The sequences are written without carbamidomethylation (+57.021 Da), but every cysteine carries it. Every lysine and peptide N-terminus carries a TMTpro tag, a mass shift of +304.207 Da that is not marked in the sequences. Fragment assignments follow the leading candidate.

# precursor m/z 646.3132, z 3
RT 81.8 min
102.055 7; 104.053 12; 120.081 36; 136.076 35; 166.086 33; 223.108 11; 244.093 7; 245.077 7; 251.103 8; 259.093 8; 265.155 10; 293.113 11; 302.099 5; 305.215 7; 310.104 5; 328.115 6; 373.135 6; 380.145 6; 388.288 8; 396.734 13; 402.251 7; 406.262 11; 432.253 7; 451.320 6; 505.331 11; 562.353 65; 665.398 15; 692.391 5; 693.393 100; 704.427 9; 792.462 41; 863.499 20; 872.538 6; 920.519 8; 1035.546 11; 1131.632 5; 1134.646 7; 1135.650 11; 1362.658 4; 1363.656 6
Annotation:
102.06  E immonium
104.05  M immonium
120.08  F immonium
136.08  Y immonium
166.09  y1
223.11  SY-CO internal
244.09  AGD internal
245.08  DE internal
251.10  SY internal
259.09  EE internal
265.16  y2
293.11  YE internal
302.10  GDE internal
305.22  whole tag
373.14  AGDE internal
380.15  ESY internal
406.26  b1
505.33  b2
562.35  b3
665.40  a4
693.39  b4
792.46  b5
863.50  b6
920.52  b7
1035.55  b8
1362.66  b11-H2O
1363.66  b11-H2O 13C
Top candidate: TVGMVAGDEESYEVF, 99%
Modifications: only the fixed ones
Formula: C79[13C]7H130N16[15N]2O30S
Explained intensity: 84%
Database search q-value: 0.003
From protein: Creatine kinase S-type, mitochondrial (Ckmt2, Q6P8J7)
Protein positions: 105-119
Cleavage: one end was not made by the enzyme
Stretches of unproven order: E9-E13

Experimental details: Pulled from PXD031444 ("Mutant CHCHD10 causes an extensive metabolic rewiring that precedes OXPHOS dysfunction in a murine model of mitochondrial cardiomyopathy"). Sample species: Mus musculus. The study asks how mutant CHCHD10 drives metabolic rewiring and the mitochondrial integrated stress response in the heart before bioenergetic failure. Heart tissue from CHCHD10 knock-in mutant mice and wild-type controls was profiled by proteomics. Sample details: material: heart. Digestion: trypsin. These are HCD spectra acquired on Orbitrap Fusion Lumos.